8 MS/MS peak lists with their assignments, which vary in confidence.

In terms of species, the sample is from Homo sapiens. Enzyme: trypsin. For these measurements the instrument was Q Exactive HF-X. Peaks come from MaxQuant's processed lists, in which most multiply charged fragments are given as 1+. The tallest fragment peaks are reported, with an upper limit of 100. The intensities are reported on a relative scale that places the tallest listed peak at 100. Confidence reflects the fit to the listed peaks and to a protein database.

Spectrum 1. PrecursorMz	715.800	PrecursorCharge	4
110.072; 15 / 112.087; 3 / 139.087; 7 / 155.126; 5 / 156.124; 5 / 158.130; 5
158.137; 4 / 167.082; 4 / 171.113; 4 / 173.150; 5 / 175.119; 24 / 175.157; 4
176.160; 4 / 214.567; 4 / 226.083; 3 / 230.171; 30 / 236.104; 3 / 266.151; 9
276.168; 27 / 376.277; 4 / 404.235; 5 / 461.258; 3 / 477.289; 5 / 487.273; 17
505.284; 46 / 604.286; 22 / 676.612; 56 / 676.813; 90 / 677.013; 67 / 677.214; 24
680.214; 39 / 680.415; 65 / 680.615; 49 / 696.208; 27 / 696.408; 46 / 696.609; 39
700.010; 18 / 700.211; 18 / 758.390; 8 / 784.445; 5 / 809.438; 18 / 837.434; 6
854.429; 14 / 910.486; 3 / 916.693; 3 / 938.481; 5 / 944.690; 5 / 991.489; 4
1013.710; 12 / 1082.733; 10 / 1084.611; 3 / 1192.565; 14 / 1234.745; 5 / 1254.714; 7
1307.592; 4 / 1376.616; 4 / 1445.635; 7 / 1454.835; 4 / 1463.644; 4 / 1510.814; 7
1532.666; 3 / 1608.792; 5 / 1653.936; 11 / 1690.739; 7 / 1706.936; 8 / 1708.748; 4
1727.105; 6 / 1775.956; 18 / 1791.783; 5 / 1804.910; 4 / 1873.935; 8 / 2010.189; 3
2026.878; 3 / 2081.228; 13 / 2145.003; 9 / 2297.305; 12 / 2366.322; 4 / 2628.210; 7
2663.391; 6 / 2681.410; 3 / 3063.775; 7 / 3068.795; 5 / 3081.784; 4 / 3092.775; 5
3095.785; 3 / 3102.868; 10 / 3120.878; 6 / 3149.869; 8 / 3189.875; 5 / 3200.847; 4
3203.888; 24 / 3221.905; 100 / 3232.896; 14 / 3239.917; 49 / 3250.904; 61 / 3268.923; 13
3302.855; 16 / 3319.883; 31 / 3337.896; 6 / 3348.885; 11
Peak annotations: 175.119 (y1+); 604.286 (y5+); 854.429 (y7+); 991.489 (y8+); 1192.565 (y11+); 1307.592 (y12+); 404.235 (b2+); 505.284 (b3+); 1376.616 (y13-H3PO4+); 1463.644 (y14-H3PO4+); 1708.748 (y17-H3PO4+); 487.273 (b3-H2O+); 758.390 (b6-H3PO4+); 477.289 (a3+); 110.072 (Imm-H); 112.087 (Imm-R-NH3); 230.171 (whole tag)
Rank 1: [TMT6plex]-SSTPSS[Phospho]PTGTSSS[Phospho]DSGGHHIGWGER
Posterior probability: 0.30
Not ruled out: [TMT6plex]-SSTPSS[Phospho]PTGTSS[Phospho]SDSGGHHIGWGER (0.15); [TMT6plex]-SSTPS[Phospho]SPTGTSSS[Phospho]DSGGHHIGWGER (0.10); [TMT6plex]-SSTPSS[Phospho]PTGTS[Phospho]SSDSGGHHIGWGER (0.10)
The fragments leave the site open.

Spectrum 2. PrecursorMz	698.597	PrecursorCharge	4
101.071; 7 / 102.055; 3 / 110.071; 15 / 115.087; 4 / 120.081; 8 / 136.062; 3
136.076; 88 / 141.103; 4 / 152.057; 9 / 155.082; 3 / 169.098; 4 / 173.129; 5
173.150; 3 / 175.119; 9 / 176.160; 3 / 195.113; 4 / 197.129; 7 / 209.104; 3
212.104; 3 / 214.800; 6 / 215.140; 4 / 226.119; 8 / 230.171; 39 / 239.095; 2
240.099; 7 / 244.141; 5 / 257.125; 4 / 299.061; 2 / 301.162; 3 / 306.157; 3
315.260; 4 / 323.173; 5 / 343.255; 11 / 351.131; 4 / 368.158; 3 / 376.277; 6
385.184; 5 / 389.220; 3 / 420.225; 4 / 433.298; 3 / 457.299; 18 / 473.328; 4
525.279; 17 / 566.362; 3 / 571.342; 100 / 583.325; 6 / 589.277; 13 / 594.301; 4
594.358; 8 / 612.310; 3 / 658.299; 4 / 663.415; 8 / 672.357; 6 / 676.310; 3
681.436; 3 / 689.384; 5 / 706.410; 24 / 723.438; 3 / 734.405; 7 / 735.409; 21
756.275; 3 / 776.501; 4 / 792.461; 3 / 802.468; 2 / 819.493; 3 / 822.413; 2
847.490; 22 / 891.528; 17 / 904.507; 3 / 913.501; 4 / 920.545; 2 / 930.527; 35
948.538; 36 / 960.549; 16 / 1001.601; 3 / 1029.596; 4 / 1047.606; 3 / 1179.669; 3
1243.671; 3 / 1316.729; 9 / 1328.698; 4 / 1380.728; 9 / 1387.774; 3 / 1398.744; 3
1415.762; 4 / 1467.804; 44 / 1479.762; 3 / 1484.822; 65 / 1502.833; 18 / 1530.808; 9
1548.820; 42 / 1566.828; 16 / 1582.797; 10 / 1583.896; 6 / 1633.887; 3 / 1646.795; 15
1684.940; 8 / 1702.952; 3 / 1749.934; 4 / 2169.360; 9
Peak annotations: 175.119 (y1+); 343.255 (b1+); 457.299 (b2+); 571.342 (b3+); 734.405 (b4+); 847.490 (b5+); 948.538 (b6+); 1047.606 (b7+); 244.141 (y2-H3PO4+); 589.277 (y5-H3PO4+); 756.275 (y6-H3PO4+); 1646.795 (y12-H3PO4+); 930.527 (b6-H2O+); 1029.596 (b7-H2O+); 315.260 (a1+); 706.410 (a4+); 819.493 (a5+); 920.545 (a6+); 306.157 (int. PAH); 566.362 (int. AHK[TMT6plex]); 663.415 (int. PAHK[TMT6plex]); 723.438 (int. HK[TMT6plex]LD); 776.501 (int. PAHK[TMT6plex]L); 891.528 (int. PAHK[TMT6plex]LD); 110.071 (Imm-H); 136.076 (Imm-Y); 230.171 (whole tag)
Rank 1: [TMT6plex]-INNYLTVPAHK[TMT6plex]LDS[Phospho]PTM[Oxidation]S[Phospho]R
Posterior probability: 0.85
Not ruled out: [TMT6plex]-INNYLTVPAHK[TMT6plex]LDS[Phospho]PT[Phospho]M[Oxidation]SR (0.10)
The fragments leave the site open.
Source protein: Sodium/hydrogen exchanger 1 (SLC9A1, P19634) | Stretches of unproven order: P8-S18

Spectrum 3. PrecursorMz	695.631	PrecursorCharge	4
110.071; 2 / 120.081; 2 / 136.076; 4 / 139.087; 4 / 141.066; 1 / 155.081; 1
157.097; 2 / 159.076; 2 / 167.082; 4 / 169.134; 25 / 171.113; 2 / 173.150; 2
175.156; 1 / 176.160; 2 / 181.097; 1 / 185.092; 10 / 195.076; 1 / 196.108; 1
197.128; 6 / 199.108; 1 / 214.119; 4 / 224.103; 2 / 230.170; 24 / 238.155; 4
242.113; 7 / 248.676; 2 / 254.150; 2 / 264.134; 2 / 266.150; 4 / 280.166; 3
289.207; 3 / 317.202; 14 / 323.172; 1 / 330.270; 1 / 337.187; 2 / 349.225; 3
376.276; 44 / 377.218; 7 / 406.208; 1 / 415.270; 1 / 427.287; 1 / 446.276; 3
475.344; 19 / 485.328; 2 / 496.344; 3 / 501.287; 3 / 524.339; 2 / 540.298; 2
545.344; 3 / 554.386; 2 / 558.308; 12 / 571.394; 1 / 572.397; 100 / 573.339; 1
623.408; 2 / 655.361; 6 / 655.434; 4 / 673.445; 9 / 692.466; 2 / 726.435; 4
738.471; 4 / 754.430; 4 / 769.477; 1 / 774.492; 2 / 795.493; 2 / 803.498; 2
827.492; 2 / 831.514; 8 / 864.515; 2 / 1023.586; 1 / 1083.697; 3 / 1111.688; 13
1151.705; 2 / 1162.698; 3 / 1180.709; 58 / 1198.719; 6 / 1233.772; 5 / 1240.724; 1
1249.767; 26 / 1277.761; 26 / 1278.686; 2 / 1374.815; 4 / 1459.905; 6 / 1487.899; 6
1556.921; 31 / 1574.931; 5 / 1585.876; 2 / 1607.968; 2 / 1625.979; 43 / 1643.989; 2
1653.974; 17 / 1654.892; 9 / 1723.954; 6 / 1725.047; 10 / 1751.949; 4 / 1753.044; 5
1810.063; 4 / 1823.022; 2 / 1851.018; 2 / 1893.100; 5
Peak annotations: 376.276 (y1+); 475.344 (y2+); 572.397 (y3+); 673.445 (y4+); 774.492 (y5+); 831.514 (y6+); 317.202 (b1+); 501.287 (b3+); 558.308 (b4+); 655.361 (b5+); 754.430 (b6+); 1111.688 (b7+); 1278.686 (b8+); 1585.876 (b11+); 554.386 (y3-H2O+); 655.434 (y4-H2O+); 540.298 (b4-H2O+); 1180.709 (b8-H3PO4+); 1277.761 (b9-H3PO4+); 1374.815 (b10-H3PO4+); 1487.899 (b11-H3PO4+); 1654.892 (b12-H3PO4+); 1751.949 (b13-H3PO4+); 1851.018 (b14-H3PO4+); 289.207 (a1+); 726.435 (a6+); 1083.697 (a7+); 141.066 (int. GT-H2O); 155.081 (int. GP); 157.097 (int. VG); 159.076 (int. GT); 167.082 (int. PS-H2O); 169.134 (int. PV-CO); 171.113 (int. TP-CO); 181.097 (int. TP-H2O); 185.092 (int. PS); 197.128 (int. PV); 199.108 (int. TP); 224.103 (int. PSG-H2O); 242.113 (int. PSG); 254.150 (int. GPV); 795.493 (int. PSGPVK[TMT6plex]); 230.170 (whole tag)
Rank 1: [TMT6plex]-SPSGPVK[TMT6plex]S[Phospho]PPLS[Phospho]PVGTTPVK[TMT6plex]
Posterior probability: 0.99
Source protein: Ashwin (C2orf49, Q9BVC5) | Stretches of unproven order: P2-S3, P9-L11, S12-V14

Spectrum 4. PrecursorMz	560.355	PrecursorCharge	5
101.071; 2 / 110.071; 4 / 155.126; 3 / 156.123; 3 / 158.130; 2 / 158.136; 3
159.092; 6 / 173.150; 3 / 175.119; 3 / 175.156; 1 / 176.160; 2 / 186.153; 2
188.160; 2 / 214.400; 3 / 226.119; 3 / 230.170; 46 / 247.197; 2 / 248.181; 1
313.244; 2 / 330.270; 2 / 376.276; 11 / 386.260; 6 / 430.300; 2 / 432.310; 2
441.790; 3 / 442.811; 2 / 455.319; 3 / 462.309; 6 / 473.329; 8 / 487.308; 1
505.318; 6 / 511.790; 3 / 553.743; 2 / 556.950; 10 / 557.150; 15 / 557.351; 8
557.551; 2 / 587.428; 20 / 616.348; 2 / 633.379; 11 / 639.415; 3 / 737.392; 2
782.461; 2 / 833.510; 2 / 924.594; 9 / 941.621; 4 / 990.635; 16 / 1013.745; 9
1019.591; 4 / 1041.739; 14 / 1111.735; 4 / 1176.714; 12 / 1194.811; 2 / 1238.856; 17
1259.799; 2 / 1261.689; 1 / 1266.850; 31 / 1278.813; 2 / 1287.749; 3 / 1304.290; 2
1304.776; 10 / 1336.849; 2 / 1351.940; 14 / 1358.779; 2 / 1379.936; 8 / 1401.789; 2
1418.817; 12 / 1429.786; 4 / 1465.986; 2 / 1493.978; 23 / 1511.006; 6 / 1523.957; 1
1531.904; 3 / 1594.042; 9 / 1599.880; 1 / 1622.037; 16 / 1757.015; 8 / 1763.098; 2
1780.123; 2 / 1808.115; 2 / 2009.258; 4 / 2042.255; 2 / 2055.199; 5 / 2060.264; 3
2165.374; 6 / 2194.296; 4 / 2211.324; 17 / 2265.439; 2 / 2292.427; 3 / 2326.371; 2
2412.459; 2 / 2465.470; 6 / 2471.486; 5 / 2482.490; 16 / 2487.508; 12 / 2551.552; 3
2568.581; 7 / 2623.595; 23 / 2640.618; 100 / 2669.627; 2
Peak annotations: 376.276 (y1+); 505.318 (y2+); 633.379 (y3+); 990.635 (y4+); 1176.714 (y5+); 1304.776 (y6+); 1418.817 (y7+); 1531.904 (y8+); 1757.015 (y10+); 2211.324 (y12+); 587.428 (b1+); 1041.739 (b3+); 1266.850 (b5+); 1379.936 (b6+); 1493.978 (b7+); 1622.037 (b8+); 1808.115 (b9+); 2165.374 (b10+); 487.308 (y2-H2O+); 616.348 (y3-NH3+); 1287.749 (y6-NH3+); 1401.789 (y7-NH3+); 2194.296 (y12-NH3+); 1013.745 (a3+); 1238.856 (a5+); 1351.940 (a6+); 1465.986 (a7+); 1594.042 (a8+); 1780.123 (a9+); 556.950 (precursor-NH3^5); 101.071 (Imm-Q); 159.092 (Imm-W); 230.170 (whole tag); 557.150 (precursor-NH3^5 13C); 557.351 (precursor-NH3^5 13C2); 557.551 (precursor-NH3^5 13C3)
Rank 1: [TMT6plex]-K[TMT6plex]PK[TMT6plex]PQINQWK[TMT6plex]QEK[TMT6plex]
Posterior probability: 0.99
Source protein: RNA-binding protein 28 (RBM28, Q9NW13) | Stretches of unproven order: P2-K3, P4-Q5

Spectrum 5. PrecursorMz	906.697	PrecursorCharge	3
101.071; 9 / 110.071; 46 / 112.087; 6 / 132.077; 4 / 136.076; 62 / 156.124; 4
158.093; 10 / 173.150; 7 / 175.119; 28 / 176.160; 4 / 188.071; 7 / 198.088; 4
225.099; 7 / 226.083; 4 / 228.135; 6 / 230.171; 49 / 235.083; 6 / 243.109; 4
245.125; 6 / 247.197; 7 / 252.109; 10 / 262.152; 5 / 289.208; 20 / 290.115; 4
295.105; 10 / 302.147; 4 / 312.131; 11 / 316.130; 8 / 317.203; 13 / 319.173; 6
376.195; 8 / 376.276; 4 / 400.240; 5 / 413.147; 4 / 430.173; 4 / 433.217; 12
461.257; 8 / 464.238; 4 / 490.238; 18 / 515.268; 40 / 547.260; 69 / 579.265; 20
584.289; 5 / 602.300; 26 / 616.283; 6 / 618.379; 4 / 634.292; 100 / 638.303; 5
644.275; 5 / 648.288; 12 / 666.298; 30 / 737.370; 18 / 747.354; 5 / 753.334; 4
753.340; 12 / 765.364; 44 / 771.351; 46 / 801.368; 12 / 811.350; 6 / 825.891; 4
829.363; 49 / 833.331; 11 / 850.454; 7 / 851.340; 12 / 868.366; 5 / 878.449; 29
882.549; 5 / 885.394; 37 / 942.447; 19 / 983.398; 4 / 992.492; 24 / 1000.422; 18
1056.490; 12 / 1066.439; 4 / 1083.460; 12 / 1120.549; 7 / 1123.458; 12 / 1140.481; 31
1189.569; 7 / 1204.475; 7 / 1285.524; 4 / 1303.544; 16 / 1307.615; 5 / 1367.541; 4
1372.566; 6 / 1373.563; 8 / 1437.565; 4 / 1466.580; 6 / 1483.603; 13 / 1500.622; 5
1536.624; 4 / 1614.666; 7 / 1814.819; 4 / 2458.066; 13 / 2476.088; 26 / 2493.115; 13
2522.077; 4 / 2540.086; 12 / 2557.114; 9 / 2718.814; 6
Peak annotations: 175.119 (y1+); 262.152 (y2+); 319.173 (y3+); 376.195 (y4+); 433.217 (y5+); 490.238 (y6+); 547.260 (y7+); 634.292 (y8+); 771.351 (y9+); 885.394 (y10+); 1000.422 (y11+); 1204.475 (y13+); 1367.541 (y14+); 317.203 (b1+); 464.238 (b2+); 579.265 (b3+); 666.298 (b4+); 829.363 (b5+); 942.447 (b6+); 1056.490 (b7+); 158.093 (y1-NH3+); 245.125 (y2-NH3+); 302.147 (y3-NH3+); 616.283 (y8-H2O+); 753.340 (y9-H2O+); 868.366 (y10-NH3+); 983.398 (y11-NH3+); 1083.460 (y12-CH4SO+); 1140.481 (y13-CH4SO+); 1303.544 (y14-CH4SO+); 400.240 (b2-CH4SO+); 515.268 (b3-CH4SO+); 602.300 (b4-CH4SO+); 648.288 (b4-H2O+); 765.364 (b5-CH4SO+); 811.350 (b5-H2O+); 878.449 (b6-CH4SO+); 992.492 (b7-CH4SO+); 1120.549 (b8-CH4SO+); 289.208 (a1+); 638.303 (a4+); 801.368 (a5+); 225.099 (int. HS); 228.135 (int. LN); 243.109 (int. NQ); 252.109 (int. NH); 101.071 (Imm-Q); 110.071 (Imm-H); 112.087 (Imm-R-NH3); 136.076 (Imm-Y); 230.171 (whole tag)
Rank 1: [TMT6plex]-SM[Oxidation]DSYLNQS[Phospho]YGM[Oxidation]DNHSGGGGGSR
Posterior probability: 0.90
Not ruled out: [TMT6plex]-SM[Oxidation]DSYLNQSY[Phospho]GM[Oxidation]DNHSGGGGGSR (0.10)
The fragments leave the site open.
Source protein: DBIRD complex subunit ZNF326 (ZNF326, Q5BKZ1) | Stretches of unproven order: Q8-S9, G11-M12

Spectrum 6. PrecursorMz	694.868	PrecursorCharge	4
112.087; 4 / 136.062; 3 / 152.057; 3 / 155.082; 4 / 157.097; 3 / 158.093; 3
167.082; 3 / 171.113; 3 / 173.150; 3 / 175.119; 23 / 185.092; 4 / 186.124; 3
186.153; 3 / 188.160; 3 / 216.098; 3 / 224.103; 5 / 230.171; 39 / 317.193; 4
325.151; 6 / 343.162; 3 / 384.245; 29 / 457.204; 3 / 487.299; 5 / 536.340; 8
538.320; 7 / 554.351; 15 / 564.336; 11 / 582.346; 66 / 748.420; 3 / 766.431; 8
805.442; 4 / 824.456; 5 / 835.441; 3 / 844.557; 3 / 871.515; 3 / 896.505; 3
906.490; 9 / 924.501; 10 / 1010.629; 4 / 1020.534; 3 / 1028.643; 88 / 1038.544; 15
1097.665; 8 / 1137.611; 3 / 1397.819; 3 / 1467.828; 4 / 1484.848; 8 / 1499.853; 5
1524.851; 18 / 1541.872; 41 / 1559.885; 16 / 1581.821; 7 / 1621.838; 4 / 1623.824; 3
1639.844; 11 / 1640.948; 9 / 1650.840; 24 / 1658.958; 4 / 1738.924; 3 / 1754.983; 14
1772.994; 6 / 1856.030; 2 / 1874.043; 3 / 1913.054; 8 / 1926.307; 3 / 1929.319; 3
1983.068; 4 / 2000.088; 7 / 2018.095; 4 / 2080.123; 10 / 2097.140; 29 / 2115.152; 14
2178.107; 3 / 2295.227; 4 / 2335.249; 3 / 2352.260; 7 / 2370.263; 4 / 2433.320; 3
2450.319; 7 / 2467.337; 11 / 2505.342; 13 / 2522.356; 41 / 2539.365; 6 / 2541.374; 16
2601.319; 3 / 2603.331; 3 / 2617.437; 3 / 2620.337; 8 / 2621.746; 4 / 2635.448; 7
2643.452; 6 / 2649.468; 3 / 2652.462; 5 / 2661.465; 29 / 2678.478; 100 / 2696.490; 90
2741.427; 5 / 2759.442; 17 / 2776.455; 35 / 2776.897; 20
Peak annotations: 175.119 (y1+); 317.193 (y3+); 487.299 (y5+); 844.557 (y6+); 1028.643 (y8+); 1639.844 (y14+); 1738.924 (y15+); 384.245 (b2+); 582.346 (b4+); 766.431 (b6+); 924.501 (b8+); 1038.544 (b9+); 1137.611 (b10+); 1581.821 (b15+); 158.093 (y1-NH3+); 1010.629 (y8-H2O+); 1097.665 (y9-H3PO4+); 1397.819 (y12-H3PO4+); 1484.848 (y13-H3PO4+); 1541.872 (y14-H3PO4+); 1621.838 (y14-H2O+); 1640.948 (y15-H3PO4+); 1754.983 (y16-H3PO4+); 1856.030 (y17-H3PO4+); 1913.054 (y18-H3PO4+); 2000.088 (y19-H3PO4+); 2097.140 (y20-H3PO4+); 2178.107 (y20-NH3+); 2295.227 (y22-H3PO4+); 2352.260 (y23-H3PO4+); 564.336 (b4-H2O+); 748.420 (b6-H2O+); 805.442 (b7-H2O+); 906.490 (b8-H2O+); 1020.534 (b9-H2O+); 1650.840 (b16-H3PO4+); 2433.320 (b22-H3PO4+); 554.351 (a4+); 896.505 (a8+); 2776.455 (precursor+); 155.082 (int. GP); 157.097 (int. VG); 167.082 (int. PS-H2O); 171.113 (int. AV); 185.092 (int. PS); 216.098 (int. TN); 343.162 (int. TPSG); 457.204 (int. PSGTN); 112.087 (Imm-R-NH3); 230.171 (whole tag)
Rank 1: [TMT6plex]-PGPTPSGTNVGSSGRS[Phospho]PSK[TMT6plex]AVAAR
Posterior probability: 0.98
Source protein: Protein transport protein Sec61 subunit beta (SEC61B, P60468) | Stretches of unproven order: P1-G2, P3-T4, P5-S6, G7-T8, G11-R15, P17-S18, A20-V21

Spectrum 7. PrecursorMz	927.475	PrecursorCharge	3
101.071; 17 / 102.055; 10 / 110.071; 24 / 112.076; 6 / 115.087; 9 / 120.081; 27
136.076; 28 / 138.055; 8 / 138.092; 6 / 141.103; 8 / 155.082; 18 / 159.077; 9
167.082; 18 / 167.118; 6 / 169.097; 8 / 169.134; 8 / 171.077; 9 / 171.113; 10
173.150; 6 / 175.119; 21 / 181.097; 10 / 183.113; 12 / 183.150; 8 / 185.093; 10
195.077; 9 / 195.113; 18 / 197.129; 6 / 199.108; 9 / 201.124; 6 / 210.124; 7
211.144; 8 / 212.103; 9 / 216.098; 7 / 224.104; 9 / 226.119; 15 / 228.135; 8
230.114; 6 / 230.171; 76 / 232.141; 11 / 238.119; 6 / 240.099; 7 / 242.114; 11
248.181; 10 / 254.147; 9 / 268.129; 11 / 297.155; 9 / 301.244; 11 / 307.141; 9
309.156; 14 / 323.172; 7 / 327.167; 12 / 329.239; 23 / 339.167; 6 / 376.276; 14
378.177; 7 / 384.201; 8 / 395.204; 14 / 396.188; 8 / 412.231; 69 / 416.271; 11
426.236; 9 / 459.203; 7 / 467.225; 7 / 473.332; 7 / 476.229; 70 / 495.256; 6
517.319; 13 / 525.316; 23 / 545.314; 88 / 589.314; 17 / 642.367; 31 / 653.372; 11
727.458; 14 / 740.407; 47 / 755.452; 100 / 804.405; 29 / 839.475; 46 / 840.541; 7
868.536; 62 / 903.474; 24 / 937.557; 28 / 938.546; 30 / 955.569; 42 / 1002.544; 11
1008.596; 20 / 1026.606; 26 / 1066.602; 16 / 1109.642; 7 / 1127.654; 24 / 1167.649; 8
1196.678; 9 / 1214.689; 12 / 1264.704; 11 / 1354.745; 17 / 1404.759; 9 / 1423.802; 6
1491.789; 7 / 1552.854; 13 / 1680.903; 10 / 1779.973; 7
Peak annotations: 175.119 (y1+); 232.141 (y2+); 476.229 (y4+); 589.314 (y5+); 804.405 (y7+); 903.474 (y8+); 1002.544 (y9+); 329.239 (b1+); 416.271 (b2+); 545.314 (b3+); 642.367 (b4+); 755.452 (b5+); 868.536 (b6+); 955.569 (b7+); 1026.606 (b8+); 1127.654 (b9+); 1214.689 (b10+); 412.231 (y4-CH4SO+); 459.203 (y4-NH3+); 525.316 (y5-CH4SO+); 653.372 (y6-CH4SO+); 740.407 (y7-CH4SO+); 839.475 (y8-CH4SO+); 938.546 (y9-CH4SO+); 1066.602 (y10-CH4SO+); 1167.649 (y11-CH4SO+); 1264.704 (y12-CH4SO+); 937.557 (b7-H2O+); 1008.596 (b8-H2O+); 1109.642 (b9-H2O+); 1196.678 (b10-H2O+); 1354.745 (b12-H3PO4+); 1552.854 (b14-H3PO4+); 1680.903 (b15-H3PO4+); 1779.973 (b16-H3PO4+); 301.244 (a1+); 517.319 (a3+); 727.458 (a5+); 840.541 (a6+); 159.077 (int. SA); 171.113 (int. PT-CO); 181.097 (int. PT-H2O); 183.113 (int. LS-H2O); 183.150 (int. PL-CO); 199.108 (int. PT); 201.124 (int. LS); 211.144 (int. PL); 212.103 (int. TQ-H2O); 216.098 (int. SQ); 228.135 (int. QV); 230.114 (int. TQ); 309.156 (int. PTQ-H2O); 327.167 (int. PTQ); 426.236 (int. PTQV); 101.071 (Imm-Q); 102.055 (Imm-E); 230.171 (whole tag)
Rank 1: [TMT6plex]-VSEPLLSATSAS[Phospho]PTQVVSQLPM[Oxidation]GR
Posterior probability: 0.85
Not ruled out: [TMT6plex]-VSEPLLSATSASPT[Phospho]QVVSQLPM[Oxidation]GR (0.15)
The fragments leave the site open.
Source protein: Myocardin-related transcription factor A (MRTFA, Q969V6) | Stretches of unproven order: A11-Q15, S18-Q19, P21-M22

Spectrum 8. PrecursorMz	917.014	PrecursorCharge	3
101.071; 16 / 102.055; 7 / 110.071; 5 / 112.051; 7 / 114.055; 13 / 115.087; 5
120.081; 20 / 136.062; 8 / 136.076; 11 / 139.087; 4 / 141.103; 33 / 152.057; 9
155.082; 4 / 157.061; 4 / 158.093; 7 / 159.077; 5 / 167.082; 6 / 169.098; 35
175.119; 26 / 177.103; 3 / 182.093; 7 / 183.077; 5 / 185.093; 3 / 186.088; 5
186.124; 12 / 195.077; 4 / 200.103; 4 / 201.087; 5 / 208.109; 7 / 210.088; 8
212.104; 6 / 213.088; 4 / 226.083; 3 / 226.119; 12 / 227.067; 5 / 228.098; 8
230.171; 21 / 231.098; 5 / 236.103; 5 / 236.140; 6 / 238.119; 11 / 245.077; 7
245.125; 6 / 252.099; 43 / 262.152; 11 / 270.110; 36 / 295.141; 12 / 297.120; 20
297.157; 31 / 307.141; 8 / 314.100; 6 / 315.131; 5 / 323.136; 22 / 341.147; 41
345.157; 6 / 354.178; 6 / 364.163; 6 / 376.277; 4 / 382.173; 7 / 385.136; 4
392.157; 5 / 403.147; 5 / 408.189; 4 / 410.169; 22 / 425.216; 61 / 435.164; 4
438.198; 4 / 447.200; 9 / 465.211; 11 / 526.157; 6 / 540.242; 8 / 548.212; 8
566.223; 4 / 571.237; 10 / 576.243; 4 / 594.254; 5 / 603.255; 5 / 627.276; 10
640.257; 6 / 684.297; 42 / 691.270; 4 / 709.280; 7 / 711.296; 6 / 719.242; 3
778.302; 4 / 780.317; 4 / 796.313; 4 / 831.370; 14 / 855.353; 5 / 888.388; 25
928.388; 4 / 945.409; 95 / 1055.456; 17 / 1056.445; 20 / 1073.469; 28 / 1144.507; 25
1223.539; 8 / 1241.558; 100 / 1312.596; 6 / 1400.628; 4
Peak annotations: 175.119 (y1+); 262.152 (y2+); 425.216 (y3+); 540.242 (y4+); 627.276 (y5+); 684.297 (y6+); 831.370 (y7+); 888.388 (y8+); 945.409 (y9+); 1073.469 (y10+); 1144.507 (y11+); 1241.558 (y12+); 1312.596 (y13+); 114.055 (b1+); 201.087 (b2+); 526.157 (b5+); 158.093 (y1-NH3+); 245.125 (y2-NH3+); 408.189 (y3-NH3+); 928.388 (y9-NH3+); 1055.456 (y10-H2O+); 1056.445 (y10-NH3+); 1223.539 (y12-H2O+); 183.077 (b2-H2O+); 270.110 (b3-H3PO4+); 341.147 (b4-H3PO4+); 141.103 (int. PA-CO); 159.077 (int. AS); 169.098 (int. PA); 186.088 (int. QG); 200.103 (int. AQ); 213.088 (int. TE-H2O); 226.119 (int. PAG); 227.067 (int. ED-H2O); 231.098 (int. TE); 245.077 (int. ED); 297.157 (int. PAQ); 354.178 (int. PAQG); 403.147 (int. GTED); 571.237 (int. PAGTED); 101.071 (Imm-Q); 102.055 (Imm-E); 120.081 (Imm-F); 136.076 (Imm-Y)
Rank 1: [Acetyl]-ASS[Phospho]ASSS[Phospho]PAGTEDSAPAQGGFGSDYSR
Posterior probability: 0.45
Not ruled out: [Acetyl]-ASSAS[Phospho]SS[Phospho]PAGTEDSAPAQGGFGSDYSR (0.10); [Acetyl]-ASS[Phospho]ASS[Phospho]SPAGTEDSAPAQGGFGSDYSR (0.10); [Acetyl]-AS[Phospho]SASSS[Phospho]PAGTEDSAPAQGGFGSDYSR (0.10)
The fragments leave the site open.